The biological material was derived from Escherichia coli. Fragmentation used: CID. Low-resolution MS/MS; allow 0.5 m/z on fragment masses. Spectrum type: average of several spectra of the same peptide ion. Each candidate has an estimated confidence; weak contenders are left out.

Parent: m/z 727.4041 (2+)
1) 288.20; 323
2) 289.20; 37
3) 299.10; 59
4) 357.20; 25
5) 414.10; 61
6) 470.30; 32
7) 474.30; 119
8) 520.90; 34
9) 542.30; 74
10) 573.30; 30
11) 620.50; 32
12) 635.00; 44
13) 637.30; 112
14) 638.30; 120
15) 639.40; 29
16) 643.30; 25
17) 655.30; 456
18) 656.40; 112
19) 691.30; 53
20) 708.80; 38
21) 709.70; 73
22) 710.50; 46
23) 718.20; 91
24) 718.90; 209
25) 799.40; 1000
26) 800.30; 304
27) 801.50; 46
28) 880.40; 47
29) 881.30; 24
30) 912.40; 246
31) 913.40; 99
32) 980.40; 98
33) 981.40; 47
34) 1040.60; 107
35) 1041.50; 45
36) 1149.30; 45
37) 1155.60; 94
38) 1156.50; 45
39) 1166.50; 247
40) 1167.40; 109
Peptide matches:
- NALDKIPLDADLR, 99%
Chemical formula: C63H108N18O21
Theoretical neutral mass: 1452.7936 Da
Share of listed intensity explained: 84%
Taxon: Escherichia coli
Fragment matches: 799.40 y7; 655.30 b6; 288.20 y2; 800.30 y7 iso1; 1166.50 b11; 912.40 y8; 638.30 b6-17; 474.30 y4; 656.40 b6 iso1; 637.30 b6-18; 1167.40 b11 iso1; 1040.60 y9; 913.40 y8 iso1; 980.40 b9; 1155.60 y10; 718.20 parent-18^2; 542.30 b5; 414.10 b4; 299.10 b3; 981.40 b9 iso1; 1156.50 y10 iso1; 1041.50 y9 iso1; 635.00 y11^2; 520.90 y9^2; 639.40 b6-17 iso1